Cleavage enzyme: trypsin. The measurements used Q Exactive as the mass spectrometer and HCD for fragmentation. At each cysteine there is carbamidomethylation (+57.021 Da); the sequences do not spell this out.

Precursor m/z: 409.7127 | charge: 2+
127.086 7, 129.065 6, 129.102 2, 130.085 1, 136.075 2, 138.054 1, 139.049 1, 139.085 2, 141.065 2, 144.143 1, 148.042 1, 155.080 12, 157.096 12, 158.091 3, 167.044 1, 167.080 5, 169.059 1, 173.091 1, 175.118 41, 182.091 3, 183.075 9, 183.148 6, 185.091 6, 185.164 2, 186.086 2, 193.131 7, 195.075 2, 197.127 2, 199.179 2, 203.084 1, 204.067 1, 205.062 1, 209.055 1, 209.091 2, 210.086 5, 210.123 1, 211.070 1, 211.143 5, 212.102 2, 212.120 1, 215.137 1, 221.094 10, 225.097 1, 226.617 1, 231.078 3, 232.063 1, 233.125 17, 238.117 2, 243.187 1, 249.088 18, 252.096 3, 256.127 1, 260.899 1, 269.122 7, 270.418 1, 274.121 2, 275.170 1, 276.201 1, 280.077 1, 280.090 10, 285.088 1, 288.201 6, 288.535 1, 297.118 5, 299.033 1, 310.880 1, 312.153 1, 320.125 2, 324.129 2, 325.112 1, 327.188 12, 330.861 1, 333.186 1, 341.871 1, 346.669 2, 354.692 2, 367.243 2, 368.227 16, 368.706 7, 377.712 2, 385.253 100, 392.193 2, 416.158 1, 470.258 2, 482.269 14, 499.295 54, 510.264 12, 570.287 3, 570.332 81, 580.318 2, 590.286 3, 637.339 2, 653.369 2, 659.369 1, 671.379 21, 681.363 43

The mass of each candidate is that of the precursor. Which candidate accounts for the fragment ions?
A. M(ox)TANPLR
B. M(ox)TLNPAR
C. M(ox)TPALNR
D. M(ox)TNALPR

The answer is A. b and y ions matched: 8 for A, 4 for B, 4 for C and 5 for D.

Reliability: high, 99%
Explained peaks: {"155.080": "internal-TA-H2O", "158.091": "y1-NH3", "173.091": "internal-TA", "175.118": "y1", "183.148": "internal-PL-CO", "185.091": "b2-CH4SO", "186.086": "internal-AN", "211.143": "internal-PL", "212.102": "internal-NP", "221.094": "a2", "231.078": "b2-H2O", "249.088": "b2", "256.127": "b3-CH4SO", "288.201": "y2", "320.125": "b3", "327.188": "y6-H2O^2", "367.243": "y3-H2O", "368.227": "y3-NH3", "377.712": "parent-CH4SO^2", "385.253": "y3", "416.158": "b4-H2O", "482.269": "y4-NH3", "499.295": "y4", "570.332": "y5", "653.369": "y6-H2O", "671.379": "y6"}